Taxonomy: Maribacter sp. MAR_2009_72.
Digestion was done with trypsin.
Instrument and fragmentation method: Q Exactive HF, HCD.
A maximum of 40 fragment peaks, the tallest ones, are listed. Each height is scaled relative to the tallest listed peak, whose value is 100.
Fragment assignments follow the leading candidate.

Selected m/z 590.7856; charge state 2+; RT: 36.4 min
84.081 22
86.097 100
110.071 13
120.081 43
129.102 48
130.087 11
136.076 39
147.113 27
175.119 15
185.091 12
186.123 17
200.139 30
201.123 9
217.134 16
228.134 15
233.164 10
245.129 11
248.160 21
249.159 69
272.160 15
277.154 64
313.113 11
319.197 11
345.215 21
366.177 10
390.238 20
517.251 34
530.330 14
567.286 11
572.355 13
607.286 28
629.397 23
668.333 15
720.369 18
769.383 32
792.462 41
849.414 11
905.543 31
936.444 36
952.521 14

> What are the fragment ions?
[(84.08, "immonium K-NH3"), (86.10, "immonium L/I"), (120.08, "immonium F"), (129.10, "y1-H2O"), (130.09, "y1-NH3"), (147.11, "y1"), (217.13, "a2"), (245.13, "b2"), (517.25, "y10 2+"), (607.29, "y6"), (720.37, "y7"), (849.41, "y8"), (936.44, "y9")]

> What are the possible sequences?
FPSEISGGMQK - confident, 99%